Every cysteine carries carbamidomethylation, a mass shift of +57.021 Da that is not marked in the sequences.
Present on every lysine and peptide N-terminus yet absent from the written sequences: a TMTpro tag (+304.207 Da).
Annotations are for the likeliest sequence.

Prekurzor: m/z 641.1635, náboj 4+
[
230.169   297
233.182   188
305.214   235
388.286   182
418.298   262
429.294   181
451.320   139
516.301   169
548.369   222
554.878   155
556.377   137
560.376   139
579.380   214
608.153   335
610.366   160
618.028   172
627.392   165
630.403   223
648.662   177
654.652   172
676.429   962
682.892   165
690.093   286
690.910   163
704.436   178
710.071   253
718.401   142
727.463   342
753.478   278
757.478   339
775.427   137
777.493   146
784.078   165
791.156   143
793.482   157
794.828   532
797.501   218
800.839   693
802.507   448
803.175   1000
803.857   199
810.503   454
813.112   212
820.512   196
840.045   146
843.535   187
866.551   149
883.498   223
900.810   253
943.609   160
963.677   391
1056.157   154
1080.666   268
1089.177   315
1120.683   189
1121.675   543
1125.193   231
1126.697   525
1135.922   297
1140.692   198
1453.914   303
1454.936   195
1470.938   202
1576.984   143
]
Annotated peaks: 451.320 (y1 +K) | 579.380 (y3 +AG) | 676.429 (y4 +P) | 554.878 (y5 2+ +K) | 418.298 (b1 +I) | 556.377 (b7 2+) | 1453.914 (b10 +LND) | 727.463 (b10 2+) | 943.609 (b11 2+ +K) | 1056.157 (b14 2+ +PAG) | 704.436 (b14 3+) | 305.214 (cleaved tag)
ID: ITRPLLLLNDKPAGK (prob. 90%)
Modified residues: only the fixed ones | Molecular formula: C99[13C]21H208N24[15N]6O29 | Calculated monoisotopic mass: 2560.6250 Da | Mass error: -0.0 ppm | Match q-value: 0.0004 | Protein match: Copine-2 (CPNE2, Q96FN4) | Protein positions: 127-141 | Taxon: Homo sapiens | Residues whose order the peaks leave open: T2-L7, L8-D10, A13-G14

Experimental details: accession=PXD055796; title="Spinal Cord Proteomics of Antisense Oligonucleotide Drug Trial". The sample comes from Homo sapiens. Conditions of this sample: run type: fraction series; material: spinal cord tissue; extract: high-pH reversed-phase peptide fraction; fraction: 57. Protease used: trypsin. Instrument used: Orbitrap Astral. Fragmentation used: HCD.